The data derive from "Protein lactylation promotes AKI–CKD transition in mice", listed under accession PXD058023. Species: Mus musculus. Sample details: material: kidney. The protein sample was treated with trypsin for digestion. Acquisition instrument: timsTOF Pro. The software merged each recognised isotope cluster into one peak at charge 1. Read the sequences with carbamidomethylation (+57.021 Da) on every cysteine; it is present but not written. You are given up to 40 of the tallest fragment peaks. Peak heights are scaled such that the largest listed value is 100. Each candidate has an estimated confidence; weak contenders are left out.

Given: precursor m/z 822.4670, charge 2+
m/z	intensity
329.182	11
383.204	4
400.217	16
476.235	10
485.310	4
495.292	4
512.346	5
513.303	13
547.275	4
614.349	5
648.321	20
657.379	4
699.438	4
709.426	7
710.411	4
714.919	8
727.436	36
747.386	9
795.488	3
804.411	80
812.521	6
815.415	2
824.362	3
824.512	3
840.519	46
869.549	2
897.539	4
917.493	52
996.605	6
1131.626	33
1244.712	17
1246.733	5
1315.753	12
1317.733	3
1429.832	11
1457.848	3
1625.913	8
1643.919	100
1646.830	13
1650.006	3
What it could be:
  SQIALK[hydroxyisobutyryl]LGVTADDVK [fairly confident, 90%]
Formula: C72H126N18O25; Share of listed intensity explained: 89%; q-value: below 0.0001; Taxon: Mus musculus; Neutral mass: 1642.919 Da
What each peak is:
329.182 → b3
400.217 → b4
476.235 → y4
485.310 → a5
495.292 → b5-18
512.346 → internal-IALK[hydroxyisobutyryl]
513.303 → b5
547.275 → y5
614.349 → y11-17^2+
648.321 → y6
699.438 → a6
709.426 → b6-18
710.411 → b6-17
714.919 → y13^2+
727.436 → b6
747.386 → y7
804.411 → y8
812.521 → a7
840.519 → b7
869.549 → a8
897.539 → b8
917.493 → y9
996.605 → b9
1131.626 → y10
1244.712 → y11
1315.753 → y12
1643.919 → parent